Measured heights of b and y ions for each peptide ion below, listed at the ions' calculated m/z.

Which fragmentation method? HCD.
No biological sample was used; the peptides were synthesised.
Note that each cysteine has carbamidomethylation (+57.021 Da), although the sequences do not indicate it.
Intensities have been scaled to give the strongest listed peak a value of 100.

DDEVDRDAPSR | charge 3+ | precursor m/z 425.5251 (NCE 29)
175.1190 <9> "y1"
180.1055 <7> "y3²⁺"
231.0612 <21> "b2"
262.1510 <4> "y2"
351.1881 <21> "y6²⁺"
359.2037 <27> "y3"
360.1038 <6> "b3"
408.7016 <44> "y7²⁺"
430.2408 <15> "y4"
458.2358 <77> "y8²⁺"
522.7571 <100> "y9²⁺"
545.2678 <5> "y5"
580.2706 <24> "y10²⁺"
730.3002 <2> "b6"
845.3271 <2> "b7"

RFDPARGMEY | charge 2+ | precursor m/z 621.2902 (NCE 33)
182.0812 <10> "y1"
304.1768 <2> "b2"
372.2010 <5> "b6²⁺"
400.7117 <1> "b7²⁺"
419.2037 <96> "b3"
466.2320 <2> "b8²⁺"
516.2565 <1> "b4"
530.7533 <12> "b9²⁺"
587.2936 <3> "b5"
823.3767 <100> "y7"
938.4036 <4> "y8"
1085.4720 <4> "y9"

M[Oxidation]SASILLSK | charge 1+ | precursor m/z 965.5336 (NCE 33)
234.1448 <65> "y2"
235.0747 <100> "b2"
306.1118 <52> "b3"
347.2289 <58> "y3"
393.1439 <51> "b4"
460.3130 <100> "y4"
506.2279 <28> "b5"
573.3970 <25> "y5"
619.3120 <31> "b6"
660.4291 <27> "y6"

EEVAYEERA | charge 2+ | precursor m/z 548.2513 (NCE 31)
246.1561 <8> "y2"
259.0925 <41> "b2"
334.1559 <3> "y5²⁺"
358.1609 <8> "b3"
375.1987 <26> "y3"
429.1980 <3> "b4"
504.2412 <42> "y4"
667.3046 <88> "y5"
738.3417 <100> "y6"
837.4101 <55> "y7"

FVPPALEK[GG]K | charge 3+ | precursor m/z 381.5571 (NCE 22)
247.1441 <11> "b2"
389.2507 <3> "y2"
400.2372 <9> "y6²⁺"
441.2496 <1> "b4"
448.7636 <100> "y7²⁺"
512.2867 <2> "b5"
518.2933 <3> "y3"
631.3774 <2> "y4"
702.4145 <2> "y5"
799.4672 <4> "y6"

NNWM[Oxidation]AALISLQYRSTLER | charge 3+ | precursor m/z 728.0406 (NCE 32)
175.1190 <20> "y1"
229.0931 <30> "b2"
415.1725 <20> "b3"
526.7778 <3> "y8²⁺"
562.2078 <4> "b4"
583.3198 <1> "y9²⁺"
605.3253 <2> "y5"
626.8359 <20> "y10²⁺"
683.3779 <28> "y11²⁺"
739.9199 <41> "y12²⁺"
775.4385 <59> "y13²⁺"
810.9570 <100> "y14²⁺"
884.4747 <43> "y15²⁺"
977.5144 <18> "y16²⁺"

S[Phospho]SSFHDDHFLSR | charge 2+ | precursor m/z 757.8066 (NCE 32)
175.1190 <23> "y1"
262.1510 <23> "y2"
342.0697 <3> "b3"
375.2350 <21> "y3"
513.7412 <80> "y8²⁺"
522.3035 <29> "y4"
587.2755 <46> "y9²⁺"
626.1970 <4> "b5"
630.7914 <24> "y10²⁺"
659.3624 <96> "y5"
674.3074 <24> "y11²⁺"
774.3893 <53> "y6"
889.4163 <100> "y7"
1026.4752 <52> "y8"
1173.5436 <16> "y9"

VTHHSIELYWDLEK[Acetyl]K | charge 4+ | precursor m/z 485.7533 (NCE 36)
147.1128 <33> "y1"
201.1234 <30> "b2"
280.1761 <9> "y4²⁺"
281.6403 <3> "b5²⁺"
317.2183 <100> "y2"
338.1823 <21> "b3"
402.7036 <40> "b7²⁺"
430.7292 <2> "y6²⁺"
446.2609 <48> "y3"
459.2456 <32> "b8²⁺"
460.2466 <5> "y10³⁺"
475.2412 <18> "b4"
540.7773 <3> "b9²⁺"
559.3450 <46> "y4"
562.2732 <23> "b5"
674.3719 <52> "y5"
675.3573 <29> "b6"
804.3999 <78> "b7"
860.4512 <7> "y6"
917.4839 <50> "b8"
1080.5472 <7> "b9"

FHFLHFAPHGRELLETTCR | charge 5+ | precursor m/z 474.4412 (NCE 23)
175.1190 <7> "y1"
218.6023 <15> "y3²⁺"
269.1261 <17> "y4²⁺"
285.1346 <28> "b2"
333.6474 <2> "y5²⁺"
335.1496 <51> "y2"
341.6766 <11> "b5²⁺"
378.8593 <9> "b9³⁺"
415.2108 <6> "b6²⁺"
432.2030 <3> "b3"
436.1973 <86> "y3"
450.7294 <14> "b7²⁺"
490.2490 <5> "y12³⁺"
492.9143 <6> "b12³⁺"
530.6090 <59> "b13³⁺"
537.2449 <88> "y4"
545.2871 <5> "b4"
562.9509 <6> "y14³⁺"
567.7852 <2> "b9²⁺"
568.3037 <66> "b14³⁺"
589.3033 <3> "y9²⁺"
608.6371 <5> "y15³⁺"
611.3179 <100> "b15³⁺"
617.8141 <11> "y10²⁺"
645.0004 <9> "b16³⁺"
666.2875 <24> "y5"
682.3460 <3> "b5"
795.4099 <12> "b13²⁺"
900.4515 <3> "b7"
916.4732 <2> "b15²⁺"

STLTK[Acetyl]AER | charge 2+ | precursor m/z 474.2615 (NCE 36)
175.1190 <36> "y1"
189.0870 <19> "b2"
273.1557 <3> "y4²⁺"
304.1616 <10> "y2"
323.6796 <4> "y5²⁺"
375.1987 <28> "y3"
545.3042 <47> "y4"
646.3519 <100> "y5"
759.4359 <67> "y6"